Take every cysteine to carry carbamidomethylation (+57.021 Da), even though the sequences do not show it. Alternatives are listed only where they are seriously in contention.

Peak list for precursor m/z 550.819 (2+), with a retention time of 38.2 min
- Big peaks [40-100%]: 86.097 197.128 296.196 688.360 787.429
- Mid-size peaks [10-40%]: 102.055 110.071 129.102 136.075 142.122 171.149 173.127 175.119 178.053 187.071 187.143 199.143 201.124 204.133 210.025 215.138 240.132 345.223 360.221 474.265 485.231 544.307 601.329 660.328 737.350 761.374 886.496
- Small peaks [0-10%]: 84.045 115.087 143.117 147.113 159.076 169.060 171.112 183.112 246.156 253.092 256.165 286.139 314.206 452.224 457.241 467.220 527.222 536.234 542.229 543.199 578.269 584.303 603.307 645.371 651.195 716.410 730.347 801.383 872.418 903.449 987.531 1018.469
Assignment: LTVVSGPSGVGK (0.99)
Backbone bonds with an ion: 8 of 11; From protein: Guanylate kinase (gmk, A0A9R0U803); Protein positions: 30-41; Taxon: Amycolatopsis mediterranei; Precursor neutral mass: 1099.623 Da
Labelled peaks: [(688.360, "y8"), (296.196, "b3-H2O"), (86.097, "imm. L/I"), (787.429, "y9"), (197.128, "b2-H2O"), (601.329, "y7"), (171.149, "int(VV-CO)"), (215.138, "b2"), (187.143, "a2"), (886.496, "y10"), (129.102, "y1-H2O"), (544.307, "y6"), (201.124, "int(TV)"), (204.133, "y2"), (199.143, "int(VV)"), (173.127, "int(TV-CO)"), (360.221, "y4"), (147.113, "y1"), (584.303, "y7-NH3"), (314.206, "b3"), (183.112, "int(TV-H2O)")]

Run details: Sample species: Amycolatopsis mediterranei S699. Digestion: trypsin. Spectra were acquired on Q Exactive.